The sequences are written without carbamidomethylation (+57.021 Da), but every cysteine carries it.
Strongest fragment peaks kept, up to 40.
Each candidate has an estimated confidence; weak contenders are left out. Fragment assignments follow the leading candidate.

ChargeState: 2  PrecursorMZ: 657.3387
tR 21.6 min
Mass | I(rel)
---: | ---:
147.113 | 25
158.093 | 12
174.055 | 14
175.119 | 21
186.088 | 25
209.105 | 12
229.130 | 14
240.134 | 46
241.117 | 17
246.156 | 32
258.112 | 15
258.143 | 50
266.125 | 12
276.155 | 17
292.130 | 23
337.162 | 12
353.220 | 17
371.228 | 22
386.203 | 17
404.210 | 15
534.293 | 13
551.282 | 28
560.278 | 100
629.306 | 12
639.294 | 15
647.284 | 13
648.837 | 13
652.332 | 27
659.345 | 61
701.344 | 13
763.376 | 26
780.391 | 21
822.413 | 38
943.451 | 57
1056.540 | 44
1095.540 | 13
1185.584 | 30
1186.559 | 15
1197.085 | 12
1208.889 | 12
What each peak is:
147.113	y1 +K
276.155	y2 +E
404.210	y3 +Q
551.282	y4 +F
652.332	y5 +T
780.391	y6 +Q
943.451	y7 +Y
1056.540	y8 +I
1185.584	y9 +E
258.143	b2 +KE
371.228	b3 +I
534.293	b4 +Y
386.203	y3-H2O
240.134	b2-H2O
241.117	b2-NH3
353.220	b3-H2O
648.837	precursor-NH3++
292.130	int(YQ)
Suggested sequence: KEIYQTFQEK
How sure: very strong
Runners-up: none in contention
Chemical formula: C60H92N14O19
Theoretical neutral mass: 1312.6663 Da
Precursor error: -2.6 ppm
Explained intensity: 49%
Bond coverage: 9 of 9
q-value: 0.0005

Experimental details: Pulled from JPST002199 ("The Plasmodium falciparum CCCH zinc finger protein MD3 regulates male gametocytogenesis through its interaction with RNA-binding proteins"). Sample conditions: organism: Plasmodium falciparum. Digested with trypsin. The experiment used HCD for fragmentation.